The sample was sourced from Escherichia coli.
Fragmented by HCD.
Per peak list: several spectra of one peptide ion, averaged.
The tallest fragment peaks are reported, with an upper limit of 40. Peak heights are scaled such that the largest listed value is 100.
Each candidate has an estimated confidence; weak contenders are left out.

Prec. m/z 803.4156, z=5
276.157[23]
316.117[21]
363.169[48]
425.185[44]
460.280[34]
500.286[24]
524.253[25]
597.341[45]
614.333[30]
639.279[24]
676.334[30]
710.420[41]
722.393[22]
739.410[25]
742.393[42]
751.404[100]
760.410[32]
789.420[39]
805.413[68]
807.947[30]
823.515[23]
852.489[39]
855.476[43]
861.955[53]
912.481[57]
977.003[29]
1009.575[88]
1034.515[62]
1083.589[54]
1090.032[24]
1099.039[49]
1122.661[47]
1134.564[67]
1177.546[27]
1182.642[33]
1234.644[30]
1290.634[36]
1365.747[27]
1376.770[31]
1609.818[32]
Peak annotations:
mz,ion
276.157,y2+
460.280,y4+
597.341,y5+
710.420,y6+
823.515,y7+
1009.575,y9+
1122.661,y10+
1365.747,y12+
1609.818,y14+
805.413,y14++
861.955,y15++
912.481,y16++
977.003,y17++
1034.515,y18++
1099.039,y19++
1134.564,y20++
363.169,b3+
676.334,b6+
789.420,b7+
1234.644,b11+
760.410,b14++
1090.032,y19-H2O++
751.404,b14-H2O++
807.947,b15-H2O++
316.117,internal AED
Hits: {"YAQVDVIKSETIATLLAEDETLDENELGEILHAIEK": "99%"}
Mods: none
Calculated mass: 4012.0416 Da
Share of listed intensity explained: 69%
Bond coverage: 20 of 35
Protein match: Polyribonucleotide nucleotidyltransferase (pnp, P05055)
Organism: Escherichia coli
Order taken from the database: Y1-Q3, V4-V6, K8-T11, I12-T14, D23-E24, N25-E26, G28-E29, A33-I34, E35-K36